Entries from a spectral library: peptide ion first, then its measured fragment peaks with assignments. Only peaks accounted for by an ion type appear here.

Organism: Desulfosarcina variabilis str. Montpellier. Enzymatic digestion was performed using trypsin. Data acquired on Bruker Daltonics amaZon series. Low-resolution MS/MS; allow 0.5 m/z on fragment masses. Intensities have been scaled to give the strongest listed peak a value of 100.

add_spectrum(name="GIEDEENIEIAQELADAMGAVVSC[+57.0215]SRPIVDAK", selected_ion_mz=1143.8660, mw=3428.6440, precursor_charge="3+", mz_values=[544.2, 566.9, 642.5, 673.3, 701.4, 729.9, 787.4, 831.0, 882.5, 883.5, 888.6, 900.5, 923.9, 980.6, 1012.5, 1013.5, 1029.5, 1036.1, 1045.1, 1087.6, 1124.7, 1125.6, 1132.7, 1138.1, 1213.7, 1322.3, 1508.5, 1566.0, 1583.8], intensity_values=[6.06, 6.86, 8.87, 7.75, 8.14, 33.87, 5.68, 19.76, 6.55, 85.67, 33.58, 100.00, 38.97, 18.94, 10.26, 6.15, 32.45, 32.99, 16.80, 30.00, 13.21, 50.88, 29.28, 28.56, 38.84, 58.56, 6.86, 14.90, 5.64], label=["b5", "y10²⁺", "y6", "b6", "y13²⁺", "y14²⁺", "b7", "y16²⁺", "b8-H2O", "b8-NH3", "y17²⁺", "b8", "y18²⁺", "y19²⁺", "b9-NH3", "b9-NH3 13C", "b9", "y20-H2O²⁺", "y20²⁺", "y30³⁺", "b10-H2O", "b10-NH3", "y10", "prec-H2O³⁺", "b11", "y25²⁺", "y28²⁺", "y29²⁺", "b14"])
P(correct): 99%

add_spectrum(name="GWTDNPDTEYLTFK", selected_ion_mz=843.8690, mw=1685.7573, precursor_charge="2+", mz_values=[395.3, 460.2, 508.3, 557.1, 574.2, 671.3, 713.4, 722.4, 835.3, 998.4, 1016.6, 1113.7, 1114.6, 1179.6, 1292.5, 1342.7, 1376.7], intensity_values=[8.90, 16.33, 6.32, 13.70, 30.86, 12.81, 5.00, 32.76, 100.00, 7.71, 8.65, 29.64, 7.25, 4.10, 3.85, 7.80, 4.99], label=["y3", "b4", "y4", "b5-NH3 or y9²⁺", "b5", "b6 or y5", "y12-H2O²⁺", "y12²⁺", "prec-H2O²⁺", "b9-H2O", "y8", "y9", "y9 13C", "b10", "b11", "y11", "b12-NH3"])
P(correct): 99%